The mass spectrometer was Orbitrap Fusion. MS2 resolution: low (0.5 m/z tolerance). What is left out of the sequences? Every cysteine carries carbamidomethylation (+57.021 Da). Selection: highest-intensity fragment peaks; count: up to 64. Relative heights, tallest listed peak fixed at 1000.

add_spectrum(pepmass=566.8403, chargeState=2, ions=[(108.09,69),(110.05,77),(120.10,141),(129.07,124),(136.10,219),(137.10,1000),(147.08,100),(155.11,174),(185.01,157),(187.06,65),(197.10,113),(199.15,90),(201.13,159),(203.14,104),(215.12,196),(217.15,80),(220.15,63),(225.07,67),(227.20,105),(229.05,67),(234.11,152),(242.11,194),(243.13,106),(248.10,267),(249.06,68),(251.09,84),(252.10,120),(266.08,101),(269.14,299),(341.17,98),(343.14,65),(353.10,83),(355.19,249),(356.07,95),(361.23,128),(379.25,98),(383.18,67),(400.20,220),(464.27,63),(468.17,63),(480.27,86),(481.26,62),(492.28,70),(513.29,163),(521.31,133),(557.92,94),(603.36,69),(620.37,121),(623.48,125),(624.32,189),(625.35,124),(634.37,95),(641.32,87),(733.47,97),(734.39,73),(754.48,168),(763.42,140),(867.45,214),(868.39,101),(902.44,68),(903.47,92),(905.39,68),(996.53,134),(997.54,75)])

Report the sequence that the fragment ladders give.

The precursor appears at m/z 566.8403 with charge 2+; its neutral mass is 1131.666 Da.

y series | from C-terminus | start H2O + H+ (19.018):
y? 155.11: +136.09 = an unassigned stretch
y? 269.14: +114.03 = N
y? 400.20: +131.06 = M
y? 513.29: +113.09 = L/I
y? 641.32: +128.03 = K/Q
y? 754.48: +113.16 = L/I
y? 867.45: +112.97 = L/I
y? 996.53: +129.08 = E
The gap from the last y ion to the whole peptide (MH+) is 136.14, which corresponds to an unassigned stretch

b ions read from the N-terminal end; the starting point is a proton (1.007):
b2 266.08: +265.07 = a gap consistent with H + K/Q
b3 379.25: +113.17 = L/I
b4 492.28: +113.03 = L/I
b5 620.37: +128.09 = K/Q
b6 733.47: +113.10 = L/I
Mass difference, last b ion to MH+ minus H2O: 381.19 = an unassigned stretch

Partial sequence: <gap 136.14>ELL(K/Q)LMN<gap 136.09>. L = Leu or Ile.

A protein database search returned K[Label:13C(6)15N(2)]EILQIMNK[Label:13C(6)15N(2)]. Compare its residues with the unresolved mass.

Gap 136.14 -> K[Label:13C(6)15N(2)] (136.109)
Gap 136.09 -> K[Label:13C(6)15N(2)] (136.109)
The whole peptide comes to 1131.666 Da, against 1131.666 measured.

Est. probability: 99%
Marked peaks: 155.11: y1 | 269.14: y2 | 400.20: y3 | 513.29: y4 | 641.32: y5 | 754.48: y6 | 867.45: y7 | 996.53: y8 | 266.08: b2 | 379.25: b3 | 492.28: b4 | 620.37: b5 | 733.47: b6 | 137.10: y1-H2O | 251.09: y2-H2O | 252.10: y2-NH3 | 383.18: y3-NH3 | 624.32: y5-NH3 | 248.10: b2-H2O | 361.23: b3-H2O | 603.36: b5-NH3 | 464.27: a4 | 557.92: prec-H2O++ | 868.39: y7 13C | 997.54: y8 13C